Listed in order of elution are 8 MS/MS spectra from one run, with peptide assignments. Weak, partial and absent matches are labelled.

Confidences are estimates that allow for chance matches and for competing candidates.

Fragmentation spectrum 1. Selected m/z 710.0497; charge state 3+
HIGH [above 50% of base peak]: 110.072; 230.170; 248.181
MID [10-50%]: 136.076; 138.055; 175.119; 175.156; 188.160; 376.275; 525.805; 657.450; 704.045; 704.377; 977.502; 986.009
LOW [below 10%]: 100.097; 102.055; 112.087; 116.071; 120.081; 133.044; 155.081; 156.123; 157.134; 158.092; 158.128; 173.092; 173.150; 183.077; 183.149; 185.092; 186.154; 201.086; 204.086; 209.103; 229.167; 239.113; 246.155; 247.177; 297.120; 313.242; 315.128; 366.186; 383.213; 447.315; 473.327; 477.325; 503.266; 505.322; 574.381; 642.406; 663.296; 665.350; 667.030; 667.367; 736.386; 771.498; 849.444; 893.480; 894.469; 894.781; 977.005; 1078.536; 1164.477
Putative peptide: EANYK[+229.1629]GADK[+229.1629]YFHAR
Match confidence: 75%
Assignments: 175.12 = y1+, 246.16 = y2+, 383.21 = y3+, 525.81 = y6++, 667.03 = y13+++, 201.09 = b2+, 315.13 = b3+, 1078.54 = b8+, 977.50 = b13++, 158.09 = y1-NH3+, 366.19 = y3-NH3+, 183.08 = b2-H2O+, 297.12 = b3-H2O+, 102.06 = a1+, 173.09 = a2+, 704.05 = precursor-H2O+++, 704.38 = precursor-NH3+++, 110.07 = imm(H), 112.09 = imm(R-NH3), 120.08 = imm(F), 136.08 = imm(Y), 230.17 = intact tag, 667.37 = y13+++ iso1

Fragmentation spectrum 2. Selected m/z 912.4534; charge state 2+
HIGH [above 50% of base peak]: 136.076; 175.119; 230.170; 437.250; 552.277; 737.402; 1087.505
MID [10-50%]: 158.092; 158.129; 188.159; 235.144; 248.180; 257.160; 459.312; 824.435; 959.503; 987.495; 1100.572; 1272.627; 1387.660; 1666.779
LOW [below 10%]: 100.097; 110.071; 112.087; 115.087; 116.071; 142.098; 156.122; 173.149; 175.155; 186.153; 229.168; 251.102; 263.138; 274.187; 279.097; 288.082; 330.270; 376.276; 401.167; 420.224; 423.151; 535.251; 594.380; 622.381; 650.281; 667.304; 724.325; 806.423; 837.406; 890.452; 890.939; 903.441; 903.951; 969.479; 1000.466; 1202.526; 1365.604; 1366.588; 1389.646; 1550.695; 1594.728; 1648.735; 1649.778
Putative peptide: [+229.1629]-KTYDSYLGDDYVR
Match confidence: 60%
Other candidates: K[+229.1629]TYDSYLGDDYVR (prob. 35%)
Positional isomers that this scan does not fully resolve.
Assignments, taking the likeliest candidate: 175.12 = y1+, 274.19 = y2+, 437.25 = y3+, 552.28 = y4+, 667.30 = y5+, 724.33 = y6+, 837.41 = y7+, 1000.47 = y8+, 1087.51 = y9+, 1202.53 = y10+, 1365.60 = y11+, 459.31 = b2+, 622.38 = b3+, 737.40 = b4+, 824.44 = b5+, 987.50 = b6+, 1100.57 = b7+, 1272.63 = b9+, 1387.66 = b10+, 1649.78 = b12+, 158.09 = y1-NH3+, 257.16 = y2-NH3+, 420.22 = y3-NH3+, 535.25 = y4-NH3+, 650.28 = y5-NH3+, 806.42 = b5-H2O+, 969.48 = b6-H2O+, 330.27 = a1+, 594.38 = a3+, 959.50 = a6+, 903.44 = precursor-H2O++, 903.95 = precursor-NH3++, 235.14 = internal-YV-CO, 251.10 = internal-SY, 263.14 = internal-YV, 279.10 = internal-YD, 288.08 = internal-GDD, 401.17 = internal-LGDD, 112.09 = imm(R-NH3), 136.08 = imm(Y), 230.17 = intact tag

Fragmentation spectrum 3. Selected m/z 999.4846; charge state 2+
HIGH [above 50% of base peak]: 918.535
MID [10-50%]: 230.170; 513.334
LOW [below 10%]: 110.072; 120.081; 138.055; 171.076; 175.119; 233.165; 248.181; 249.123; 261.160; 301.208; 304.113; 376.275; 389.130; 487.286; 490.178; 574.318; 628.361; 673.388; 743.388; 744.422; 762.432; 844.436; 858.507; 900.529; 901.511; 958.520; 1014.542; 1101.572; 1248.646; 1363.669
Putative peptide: IFTSDADFSGITDDHK[+229.1629]
Match confidence: 99%
Calculated mass: 1996.9581 Da
Assignments: 376.28 = y1+, 513.33 = y2+, 628.36 = y3+, 743.39 = y4+, 844.44 = y5+, 1014.54 = y7+, 1101.57 = y8+, 1248.65 = y9+, 1363.67 = y10+, 261.16 = b2+, 233.17 = a2+, 304.11 = internal-TSD, 389.13 = internal-SDAD, 110.07 = imm(H), 120.08 = imm(F), 230.17 = intact tag

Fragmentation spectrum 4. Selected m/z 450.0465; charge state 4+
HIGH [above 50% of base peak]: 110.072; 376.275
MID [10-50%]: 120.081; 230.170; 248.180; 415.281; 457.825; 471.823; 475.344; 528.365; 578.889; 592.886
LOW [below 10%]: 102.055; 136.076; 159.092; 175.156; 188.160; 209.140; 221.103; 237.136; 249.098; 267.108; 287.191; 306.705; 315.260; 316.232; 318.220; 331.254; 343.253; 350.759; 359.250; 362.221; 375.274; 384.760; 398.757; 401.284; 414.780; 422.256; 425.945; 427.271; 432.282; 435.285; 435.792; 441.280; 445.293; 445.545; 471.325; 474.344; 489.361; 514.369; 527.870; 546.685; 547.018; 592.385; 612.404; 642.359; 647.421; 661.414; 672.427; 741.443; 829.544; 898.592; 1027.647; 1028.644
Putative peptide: [+229.1629]-IK[+229.1629]EIIEHVK[+229.1629] via the M+1 peak
Match confidence: 99%
Calculated mass: 1795.1540 Da
Assignments: 376.28 = y1+, 475.34 = y2+, 612.40 = y3+, 306.71 = y3++, 741.44 = y4+, 343.25 = b1+, 350.76 = b2++, 415.28 = b3++, 471.82 = b4++, 528.37 = b5++, 592.89 = b6++, 661.41 = b7++, 441.28 = b7+++, 359.25 = y1-NH3+, 362.22 = y4-H2O++, 315.26 = a1+, 445.29 = precursor-H2O++++, 209.14 = internal-HV-CO, 237.14 = internal-HV, 249.10 = internal-EH-H2O, 267.11 = internal-EH, 102.06 = imm(E), 110.07 = imm(H), 230.17 = intact tag, 445.55 = precursor-H2O++++ iso1

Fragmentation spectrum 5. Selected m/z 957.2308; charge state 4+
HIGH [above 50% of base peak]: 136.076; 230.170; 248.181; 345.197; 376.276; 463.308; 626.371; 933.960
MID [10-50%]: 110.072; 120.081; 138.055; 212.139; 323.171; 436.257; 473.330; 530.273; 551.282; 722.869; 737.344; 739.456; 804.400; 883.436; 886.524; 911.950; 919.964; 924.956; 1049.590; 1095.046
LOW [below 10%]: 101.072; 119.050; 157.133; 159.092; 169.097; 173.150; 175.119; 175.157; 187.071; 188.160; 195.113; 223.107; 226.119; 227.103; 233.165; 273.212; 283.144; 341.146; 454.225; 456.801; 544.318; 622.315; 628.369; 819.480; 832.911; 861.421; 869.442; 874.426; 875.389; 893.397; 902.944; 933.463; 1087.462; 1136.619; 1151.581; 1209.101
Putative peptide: [+229.1629]-N[+0.9840]GQPESEDK[+229.1629]YGTTPPQLDADSSYFLYSK[+229.1629]
Match confidence: 99%
Calculated mass: 3824.8877 Da
Assignments: 376.28 = y1+, 463.31 = y2+, 626.37 = y3+, 739.46 = y4+, 886.52 = y5+, 1049.59 = y6+, 1136.62 = y7+, 345.20 = b1+, 530.27 = b3+, 722.87 = b9++, 804.40 = b10++, 832.91 = b11++, 883.44 = b12++, 933.96 = b13++, 1095.05 = b16++, 1151.58 = b17++, 1209.10 = b18++, 874.43 = b12-H2O++, 924.96 = b13-H2O++, 187.07 = internal-DA, 195.11 = internal-PP, 226.12 = internal-QP, 227.10 = internal-PE, 323.17 = internal-PPQ, 436.26 = internal-PPQL, 551.28 = internal-PPQLD, 622.32 = internal-PPQLDA, 101.07 = imm(Q), 120.08 = imm(F), 136.08 = imm(Y), 230.17 = intact tag

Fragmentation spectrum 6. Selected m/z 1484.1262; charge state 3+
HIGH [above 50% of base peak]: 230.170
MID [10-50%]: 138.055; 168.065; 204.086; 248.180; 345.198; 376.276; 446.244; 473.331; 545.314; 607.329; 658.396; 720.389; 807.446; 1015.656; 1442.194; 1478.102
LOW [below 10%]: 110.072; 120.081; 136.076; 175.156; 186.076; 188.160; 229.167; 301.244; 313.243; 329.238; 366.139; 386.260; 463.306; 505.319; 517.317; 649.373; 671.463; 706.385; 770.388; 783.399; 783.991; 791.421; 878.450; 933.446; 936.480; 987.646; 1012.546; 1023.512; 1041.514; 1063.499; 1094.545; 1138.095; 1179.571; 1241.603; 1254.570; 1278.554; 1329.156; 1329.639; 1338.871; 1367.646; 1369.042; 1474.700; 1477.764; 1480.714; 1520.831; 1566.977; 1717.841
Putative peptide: [+229.1629]-DTVIK[+229.1629]PLLVEPEGIEREETFNTLLC[+57.0215]ASETGGSEK[+229.1629] via the M+1 peak
Match confidence: 98%
Calculated mass: 4448.3605 Da
Assignments: 376.28 = y1+, 505.32 = y2+, 649.37 = y4+, 706.39 = y5+, 807.45 = y6+, 936.48 = y7+, 1023.51 = y8+, 1094.55 = y9+, 1254.57 = y10+, 1367.65 = y11+, 1179.57 = y19++, 1329.16 = y22++, 1442.19 = y24++, 1717.84 = y29++, 345.20 = b1+, 446.24 = b2+, 545.31 = b3+, 658.40 = b4+, 1015.66 = b5+, 1338.87 = b8+, 1566.98 = b10+, 783.99 = b10++, 517.32 = a3+, 1477.76 = precursor-H2O+++, 1478.10 = precursor-NH3+++, 671.46 = internal-TVIK[+229.1629], 120.08 = imm(F), 230.17 = intact tag

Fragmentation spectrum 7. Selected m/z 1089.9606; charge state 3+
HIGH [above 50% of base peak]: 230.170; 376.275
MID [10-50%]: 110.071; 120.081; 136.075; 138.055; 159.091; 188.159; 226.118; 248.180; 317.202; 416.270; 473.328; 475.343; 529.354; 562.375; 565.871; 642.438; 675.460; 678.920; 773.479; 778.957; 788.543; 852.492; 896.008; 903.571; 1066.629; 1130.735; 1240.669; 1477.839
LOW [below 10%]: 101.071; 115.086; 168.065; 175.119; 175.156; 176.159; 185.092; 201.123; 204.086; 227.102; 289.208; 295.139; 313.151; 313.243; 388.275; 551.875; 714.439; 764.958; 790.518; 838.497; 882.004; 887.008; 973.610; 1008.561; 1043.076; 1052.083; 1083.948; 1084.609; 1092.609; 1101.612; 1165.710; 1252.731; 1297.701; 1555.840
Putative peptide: [+229.1629]-SVLLMK[+229.1629]PEAEFSPQSVYN[+0.9840]LLSVK[+229.1629]
Match confidence: 99%
Calculated mass: 3266.8445 Da
Assignments: 376.28 = y1+, 475.34 = y2+, 562.38 = y3+, 675.46 = y4+, 788.54 = y5+, 903.57 = y6+, 1066.63 = y7+, 1165.71 = y8+, 1252.73 = y9+, 1477.84 = y11+, 317.20 = b1+, 416.27 = b2+, 529.35 = b3+, 642.44 = b4+, 773.48 = b5+, 1130.74 = b6+, 565.87 = b6++, 678.92 = b8++, 714.44 = b9++, 778.96 = b10++, 852.49 = b11++, 896.01 = b12++, 1008.56 = b14++, 1052.08 = b15++, 1101.61 = b16++, 1240.67 = b18++, 887.01 = b12-H2O++, 1043.08 = b15-H2O++, 1092.61 = b16-H2O++, 289.21 = a1+, 388.28 = a2+, 1083.95 = precursor-H2O+++, 185.09 = internal-SP, 201.12 = internal-LS, 226.12 = internal-PQ, 227.10 = internal-PE, 295.14 = internal-SPQ-H2O, 313.15 = internal-SPQ, 101.07 = imm(Q), 120.08 = imm(F), 136.08 = imm(Y), 230.17 = intact tag

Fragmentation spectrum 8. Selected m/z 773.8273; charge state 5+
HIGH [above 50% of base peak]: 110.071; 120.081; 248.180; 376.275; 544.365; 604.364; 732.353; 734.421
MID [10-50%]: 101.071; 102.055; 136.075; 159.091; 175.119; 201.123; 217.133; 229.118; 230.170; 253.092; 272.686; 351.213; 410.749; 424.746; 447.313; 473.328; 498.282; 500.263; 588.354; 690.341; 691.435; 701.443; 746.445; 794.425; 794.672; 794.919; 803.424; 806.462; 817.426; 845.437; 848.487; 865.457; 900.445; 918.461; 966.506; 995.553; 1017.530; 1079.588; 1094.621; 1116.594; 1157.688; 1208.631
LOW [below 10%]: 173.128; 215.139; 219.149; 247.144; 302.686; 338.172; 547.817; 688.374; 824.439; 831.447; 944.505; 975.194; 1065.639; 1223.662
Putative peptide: [+229.1629]-EMQGGLVGSDETVALTAFVVIALH[+15.9949]HGLAVLPDK[+229.1629] via the M+3 peak
Match confidence: 15%
Other candidates: [+229.1629]-EMQGGLVGSDETVALTAFVVIALHH[+15.9949]GLAVLPDK[+229.1629] via the M+3 peak (prob. 15%)
Positional isomers that this scan does not fully resolve.
Assignments, taking the likeliest candidate: 376.28 = y1+, 588.35 = y3+, 701.44 = y4+, 732.35 = b5+, 845.44 = b6+, 944.51 = b7+, 101.07 = imm(Q), 102.06 = imm(E), 110.07 = imm(H), 120.08 = imm(F), 230.17 = intact tag

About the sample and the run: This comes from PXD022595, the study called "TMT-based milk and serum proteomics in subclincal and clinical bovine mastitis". The biological material was derived from Bos taurus. Naturally occurring bovine mastitis was studied by quantifying milk and serum proteome changes in healthy cows, cows with subclinical mastitis and cows with clinical mastitis. Samples from individual cows were TMT sixplex labelled together with a pooled internal standard and analysed by shotgun LC-MS/MS; these runs are the serum sets. Sample details: material: serum. The proteins were cleaved with trypsin. Which instrument? Q Exactive.